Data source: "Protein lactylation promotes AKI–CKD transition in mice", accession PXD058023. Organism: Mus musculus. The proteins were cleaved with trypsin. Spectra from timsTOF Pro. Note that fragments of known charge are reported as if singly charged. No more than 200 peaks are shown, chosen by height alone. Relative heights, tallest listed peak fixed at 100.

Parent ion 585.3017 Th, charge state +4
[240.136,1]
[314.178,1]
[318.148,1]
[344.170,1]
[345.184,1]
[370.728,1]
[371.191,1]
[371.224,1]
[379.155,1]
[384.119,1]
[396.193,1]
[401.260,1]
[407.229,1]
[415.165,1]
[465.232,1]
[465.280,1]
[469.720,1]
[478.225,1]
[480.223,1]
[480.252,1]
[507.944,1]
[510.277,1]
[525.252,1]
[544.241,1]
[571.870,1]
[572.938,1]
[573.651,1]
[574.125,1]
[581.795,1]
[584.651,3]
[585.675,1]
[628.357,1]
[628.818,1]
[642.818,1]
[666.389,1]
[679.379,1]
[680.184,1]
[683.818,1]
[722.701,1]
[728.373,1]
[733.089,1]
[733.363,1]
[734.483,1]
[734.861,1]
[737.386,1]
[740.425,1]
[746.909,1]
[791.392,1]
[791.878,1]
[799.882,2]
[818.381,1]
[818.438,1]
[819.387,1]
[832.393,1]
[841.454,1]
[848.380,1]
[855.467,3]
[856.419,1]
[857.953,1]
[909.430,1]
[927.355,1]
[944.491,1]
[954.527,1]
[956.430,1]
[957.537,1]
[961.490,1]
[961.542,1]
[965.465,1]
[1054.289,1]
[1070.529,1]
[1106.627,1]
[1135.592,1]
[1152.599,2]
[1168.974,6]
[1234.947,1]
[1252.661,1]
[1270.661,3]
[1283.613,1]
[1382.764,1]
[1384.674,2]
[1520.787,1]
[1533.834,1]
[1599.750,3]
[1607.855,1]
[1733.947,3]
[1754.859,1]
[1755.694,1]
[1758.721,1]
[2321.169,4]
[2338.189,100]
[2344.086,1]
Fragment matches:
314.178	y4 2+
740.425	y5
855.467	y6
954.527	y7
1270.661	y10
1520.787	y12
961.490	y16 2+
818.381	b7
478.225	b8 2+
1283.613	b11
1384.674	b12
799.882	b14 2+
856.419	b15 2+
1252.661	y10-H2O
683.818	b12-H2O 2+
733.363	b13-H2O 2+
2338.189	precursor
Top hit: RMESSINHISQTVDIHK(hib)EK (prob. 0.35)
Measured neutral mass: 2337.178 Da